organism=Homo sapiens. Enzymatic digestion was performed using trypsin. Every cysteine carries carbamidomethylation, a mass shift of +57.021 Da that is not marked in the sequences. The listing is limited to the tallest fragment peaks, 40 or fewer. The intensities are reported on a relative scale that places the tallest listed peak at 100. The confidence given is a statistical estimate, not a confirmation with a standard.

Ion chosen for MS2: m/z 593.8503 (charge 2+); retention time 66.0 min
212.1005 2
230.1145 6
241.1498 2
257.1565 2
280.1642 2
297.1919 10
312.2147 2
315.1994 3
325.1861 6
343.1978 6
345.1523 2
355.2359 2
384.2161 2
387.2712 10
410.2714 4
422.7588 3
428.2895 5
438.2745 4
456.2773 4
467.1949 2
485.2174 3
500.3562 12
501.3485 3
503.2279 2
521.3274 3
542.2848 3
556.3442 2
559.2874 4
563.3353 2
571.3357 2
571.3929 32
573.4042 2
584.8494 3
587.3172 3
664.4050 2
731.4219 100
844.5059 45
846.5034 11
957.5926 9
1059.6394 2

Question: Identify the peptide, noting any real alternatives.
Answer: GATLLCALLVR
ID confidence: high

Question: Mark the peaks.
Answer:
| m/z | ion |
|---|---|
| 212.1005 | b3-H2O |
| 230.1145 | b3 |
| 325.1861 | b4-H2O |
| 343.1978 | b4 |
| 387.2712 | y3 |
| 422.7588 | y7++ |
| 428.2895 | a5 |
| 438.2745 | b5-H2O |
| 456.2773 | b5 |
| 500.3562 | y4 |
| 571.3929 | y5 |
| 584.8494 | parent-H2O++ |
| 731.4219 | y6 |
| 844.5059 | y7 |
| 957.5926 | y8 |

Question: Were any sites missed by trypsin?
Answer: None.

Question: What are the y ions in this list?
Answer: y3, y4, y5, y6, y7 and y8.

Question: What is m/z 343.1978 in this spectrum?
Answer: That peak, m/z 343.1978, is b4: the first 4 residues (GATL), charge 1+.

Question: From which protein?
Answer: Neuralized-like protein 4 (NEURL4, Q96JN8), residues 1550 to 1560.